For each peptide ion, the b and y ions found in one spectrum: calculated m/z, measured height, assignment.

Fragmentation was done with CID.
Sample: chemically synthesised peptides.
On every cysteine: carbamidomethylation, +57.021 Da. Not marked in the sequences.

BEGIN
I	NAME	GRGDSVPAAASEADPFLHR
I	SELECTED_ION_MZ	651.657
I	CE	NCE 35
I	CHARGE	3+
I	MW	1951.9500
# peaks
{286.643, 2} = b6^2
{312.178, 18} = y2
{335.169, 90} = b7^2
{370.688, 8} = b8^2
{386.178, 5} = b4
{392.709, 21} = y6^2
{406.206, 31} = b9^2
{425.262, 22} = y3
{428.227, 20} = y7^2
{441.725, 18} = b10^2
{473.210, 3} = b5
{485.241, 12} = b11^2
{492.749, 11} = y8^2
{536.265, 24} = y9^2
{549.762, 7} = b12^2
{571.783, 14} = y10^2
{572.330, 85} = y4
{585.281, 9} = b13^2
{607.302, 10} = y11^2
{642.794, 15} = b14^2
{669.331, 100} = b7
{691.321, 18} = b15^2
{740.369, 23} = b8
{764.855, 1} = b16^2
{784.410, 58} = y6
{811.406, 32} = b9
{821.397, 7} = b17^2
{855.447, 54} = y7
{870.421, 8} = y17^2
{882.443, 34} = b10
{889.926, 25} = b18^2
{969.475, 8} = b11
{984.490, 22} = y8
{1071.522, 23} = y9
{1098.517, 7} = b12
{1142.559, 9} = y10
{1169.555, 4} = b13
{1213.596, 2} = y11
{1284.633, 32} = y12
END

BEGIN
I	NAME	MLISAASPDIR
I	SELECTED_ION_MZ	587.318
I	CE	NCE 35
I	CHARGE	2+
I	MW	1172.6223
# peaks
{175.119, 3} = y1
{245.132, 29} = b2
{288.203, 48} = y2
{358.216, 26} = b3
{403.230, 12} = y3
{445.248, 11} = b4
{465.256, 32} = y9^2
{500.283, 48} = y4
{516.285, 42} = b5
{521.798, 4} = y10^2
{658.352, 100} = y6
{674.354, 22} = b7
{729.389, 29} = y7
{816.421, 82} = y8
{886.434, 17} = b9
{929.505, 38} = y9
{999.518, 4} = b10
END

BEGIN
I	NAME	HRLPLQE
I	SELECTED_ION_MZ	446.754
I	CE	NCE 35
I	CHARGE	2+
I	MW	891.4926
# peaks
{148.060, 3} = y1
{276.119, 5} = y2
{294.167, 13} = b2
{309.198, 6} = b5^2
{373.227, 100} = b6^2
{389.203, 4} = y3
{407.251, 10} = b3
{486.256, 9} = y4
{504.304, 1} = b4
{599.340, 14} = y5
{617.388, 25} = b5
{745.447, 8} = b6
{755.441, 3} = y6
END

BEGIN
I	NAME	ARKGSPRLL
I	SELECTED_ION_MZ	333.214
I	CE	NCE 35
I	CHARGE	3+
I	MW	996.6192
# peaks
{132.102, 9} = y1
{178.624, 5} = b3^2
{207.135, 6} = b4^2
{228.146, 29} = b2
{245.186, 6} = y2
{249.674, 65} = y4^2
{250.651, 40} = b5^2
{293.190, 8} = y5^2
{299.177, 3} = b6^2
{321.700, 40} = y6^2
{356.240, 29} = b3
{377.228, 22} = b7^2
{385.748, 9} = y7^2
{401.287, 9} = y3
{413.262, 9} = b4
{433.770, 26} = b8^2
{463.798, 3} = y8^2
{498.340, 100} = y4
{500.294, 15} = b5
{585.372, 6} = y5
{642.393, 5} = y6
END

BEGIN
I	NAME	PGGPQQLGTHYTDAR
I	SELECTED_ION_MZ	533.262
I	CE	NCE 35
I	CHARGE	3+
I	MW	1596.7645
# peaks
{175.119, 1} = y1
{212.103, 1} = b3
{246.156, 36} = y2
{361.183, 1} = y3
{381.680, 3} = y6^2
{432.204, 1} = y7^2
{437.214, 2} = b5
{460.715, 4} = y8^2
{462.231, 4} = y4
{487.246, 5} = b10^2
{517.257, 5} = y9^2
{565.273, 3} = b6
{568.778, 4} = b11^2
{581.286, 2} = y10^2
{619.302, 2} = b12^2
{625.294, 7} = y5
{645.315, 2} = y11^2
{676.815, 100} = b13^2
{678.357, 9} = b7
{693.842, 7} = y12^2
{722.352, 15} = y13^2
{750.863, 22} = y14^2
{762.353, 2} = y6
{836.426, 1} = b9
{920.422, 3} = y8
END

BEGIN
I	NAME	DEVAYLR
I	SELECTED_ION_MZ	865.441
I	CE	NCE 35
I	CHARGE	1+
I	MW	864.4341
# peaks
{344.145, 5} = b3
{415.182, 6} = b4
{451.266, 3} = y3
{522.303, 2} = y4
{578.246, 4} = b5
{621.372, 56} = y5
{691.330, 2} = b6
{750.414, 100} = y6
END

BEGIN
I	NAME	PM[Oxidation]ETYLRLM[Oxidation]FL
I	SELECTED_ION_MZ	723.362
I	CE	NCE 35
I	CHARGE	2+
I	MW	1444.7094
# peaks
{245.095, 11} = b2
{279.170, 8} = y2
{374.138, 17} = b3
{426.206, 6} = y3
{454.221, 6} = b7^2
{475.186, 8} = b4
{510.763, 6} = b8^2
{539.290, 8} = y4
{584.280, 100} = b9^2
{601.318, 8} = y9^2
{638.249, 11} = b5
{657.815, 72} = b10^2
{674.836, 8} = y10^2
{695.391, 53} = y5
{751.333, 8} = b6
{808.475, 33} = y6
{907.434, 28} = b7
{971.538, 25} = y7
{1020.518, 19} = b8
{1072.586, 28} = y8
{1167.554, 14} = b9
{1201.629, 50} = y9
{1348.664, 6} = y10
END

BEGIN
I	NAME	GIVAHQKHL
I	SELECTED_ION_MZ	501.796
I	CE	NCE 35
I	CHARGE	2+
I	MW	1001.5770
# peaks
{171.113, 10} = b2
{269.161, 52} = y2
{270.181, 22} = b3
{331.690, 13} = y5^2
{341.218, 5} = b4
{367.209, 24} = y6^2
{397.256, 10} = y3
{416.743, 68} = y7^2
{436.248, 78} = b8^2
{473.285, 19} = y8^2
{478.277, 32} = b5
{525.314, 11} = y4
{606.336, 27} = b6
{662.373, 40} = y5
{733.410, 40} = y6
{734.431, 100} = b7
{832.479, 16} = y7
END